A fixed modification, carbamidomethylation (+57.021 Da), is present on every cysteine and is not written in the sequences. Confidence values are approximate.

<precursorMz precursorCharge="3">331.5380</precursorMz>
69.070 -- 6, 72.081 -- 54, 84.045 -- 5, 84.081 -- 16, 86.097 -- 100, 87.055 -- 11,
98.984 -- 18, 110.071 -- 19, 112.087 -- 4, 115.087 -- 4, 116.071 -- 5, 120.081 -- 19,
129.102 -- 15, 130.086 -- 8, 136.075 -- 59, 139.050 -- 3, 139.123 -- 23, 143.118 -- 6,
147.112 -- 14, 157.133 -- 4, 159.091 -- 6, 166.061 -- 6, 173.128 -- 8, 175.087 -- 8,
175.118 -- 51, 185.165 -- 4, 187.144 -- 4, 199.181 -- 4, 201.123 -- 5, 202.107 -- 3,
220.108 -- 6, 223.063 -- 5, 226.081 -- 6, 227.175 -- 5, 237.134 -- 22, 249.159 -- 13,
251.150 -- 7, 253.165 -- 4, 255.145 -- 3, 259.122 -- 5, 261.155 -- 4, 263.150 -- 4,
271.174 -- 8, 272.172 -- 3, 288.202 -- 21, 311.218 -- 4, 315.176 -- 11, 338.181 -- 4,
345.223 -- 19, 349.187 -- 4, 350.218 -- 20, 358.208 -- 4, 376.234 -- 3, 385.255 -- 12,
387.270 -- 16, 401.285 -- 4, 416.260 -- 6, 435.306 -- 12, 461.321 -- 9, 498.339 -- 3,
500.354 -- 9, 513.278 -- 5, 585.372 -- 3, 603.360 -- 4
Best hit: VHLINAGLR (confidence 99%)
PTMs: none
Theoretical neutral mass: 991.5927 Da
Mass error: -0.5 ppm
Explained intensity: 47%
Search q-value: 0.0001
Source protein: GMP synthase (glutamine-hydrolyzing) (G4M0Y0)
Protein positions: 270-278
Order taken from the database: V1-H2, I4-N5
Marked peaks: imm(V) (72.081) | imm(L/I) (86.097) | imm(N) (87.055) | imm(H) (110.071) | imm(R-NH3) (112.087) | y1 (175.118) | int(LI-CO) (199.181) | int(LI) (227.175) | b2 (237.134) | int(HL) (251.150) | y2-NH3 (271.174) | y2 (288.202) | y3 (345.223) | b3 (350.218) | y4 (416.260) | y5-NH3 (513.278)

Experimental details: The sample under study is from Schistosoma mansoni. Recorded for this sample: material: male head; time: adult, 45 days after mouse infection; sex: male. The proteins had been digested by trypsin.